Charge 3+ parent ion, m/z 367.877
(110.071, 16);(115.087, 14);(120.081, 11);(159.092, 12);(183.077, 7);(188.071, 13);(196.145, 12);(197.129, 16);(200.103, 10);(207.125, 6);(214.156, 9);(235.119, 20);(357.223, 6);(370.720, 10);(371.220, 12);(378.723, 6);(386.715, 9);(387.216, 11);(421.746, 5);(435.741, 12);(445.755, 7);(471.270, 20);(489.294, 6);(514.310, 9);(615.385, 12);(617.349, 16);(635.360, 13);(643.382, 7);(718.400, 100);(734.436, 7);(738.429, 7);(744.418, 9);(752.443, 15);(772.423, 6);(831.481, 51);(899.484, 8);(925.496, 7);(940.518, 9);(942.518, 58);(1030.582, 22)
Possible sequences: {"AAQITQRKW": "very strong, 99%"}
Formula: C49H80N16O13 | Intensity explained: 53% | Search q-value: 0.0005 | Organism: Homo sapiens | Order taken from the database: A2-Q3, R7-W9
Marked peaks: 489.294: y3 +RKW, 617.349: y4 +Q, 718.400: y5 +T, 831.481: y6 +I, 1030.582: y8 +AQ, 942.518: y7-NH3, 471.270: y7-H2O^2, 115.087: a2, 200.103: int(AQ), 514.310: int(TQRK), 159.092: immonium W

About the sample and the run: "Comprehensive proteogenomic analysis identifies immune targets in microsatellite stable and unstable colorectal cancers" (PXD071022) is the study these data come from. Origin (species): Homo sapiens. Sample details: material: primary tumor tissue (colon); clinical group: colorectal adenocarcinoma; extract: HLA class I peptides (W6/32 immunoprecipitation). Proteolytic digestion was not part of the sample preparation. MS instrument: Orbitrap Ascend.